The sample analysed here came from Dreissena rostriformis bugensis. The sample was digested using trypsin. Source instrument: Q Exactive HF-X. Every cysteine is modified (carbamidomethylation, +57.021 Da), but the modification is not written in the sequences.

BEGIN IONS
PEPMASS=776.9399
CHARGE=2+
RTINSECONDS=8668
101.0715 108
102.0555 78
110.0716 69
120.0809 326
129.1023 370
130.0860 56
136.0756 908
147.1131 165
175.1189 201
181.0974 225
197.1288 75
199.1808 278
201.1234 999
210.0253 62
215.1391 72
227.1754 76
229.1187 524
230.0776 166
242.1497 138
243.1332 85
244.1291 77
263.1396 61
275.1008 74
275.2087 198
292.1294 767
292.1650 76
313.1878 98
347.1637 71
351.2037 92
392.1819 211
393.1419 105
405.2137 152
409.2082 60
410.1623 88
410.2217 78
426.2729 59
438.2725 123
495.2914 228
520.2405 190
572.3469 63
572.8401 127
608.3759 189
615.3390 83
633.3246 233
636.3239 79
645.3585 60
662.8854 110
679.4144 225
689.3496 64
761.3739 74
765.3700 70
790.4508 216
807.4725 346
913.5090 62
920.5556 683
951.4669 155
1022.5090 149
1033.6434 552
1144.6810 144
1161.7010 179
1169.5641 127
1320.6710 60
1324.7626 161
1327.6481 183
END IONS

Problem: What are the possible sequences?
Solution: DIYQLIQALGYKK
Estimated confidence: high

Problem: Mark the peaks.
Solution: 147.1131 y1, 275.2087 y2, 438.2725 y3, 495.2914 y4, 608.3759 y5, 679.4144 y6, 807.4725 y7, 920.5556 y8, 1033.6434 y9, 1161.7010 y10, 1324.7626 y11, 662.8854 y11++, 229.1187 b2, 392.1819 b3, 520.2405 b4, 633.3246 b5, 129.1023 y1-H2O, 130.0860 y1-NH3, 790.4508 y7-NH3, 1144.6810 y10-NH3, 572.8401 y10-NH3++, 201.1234 a2, 199.1808 int(LI-CO), 227.1754 int(LI), 242.1497 int(QL), 292.1294 int(YQ), 292.1650 int(YK), 313.1878 int(IQA), 405.2137 int(IYQ), 426.2729 int(LIQA), 101.0715 imm Q, 136.0756 imm Y

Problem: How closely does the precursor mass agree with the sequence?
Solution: Theory gives m/z 776.9403; the error is then -0.5 ppm.

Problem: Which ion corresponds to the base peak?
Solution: m/z: 201.1234 | Ion: a2 | Description: the first 2 residues (DI), charge 1+, minus CO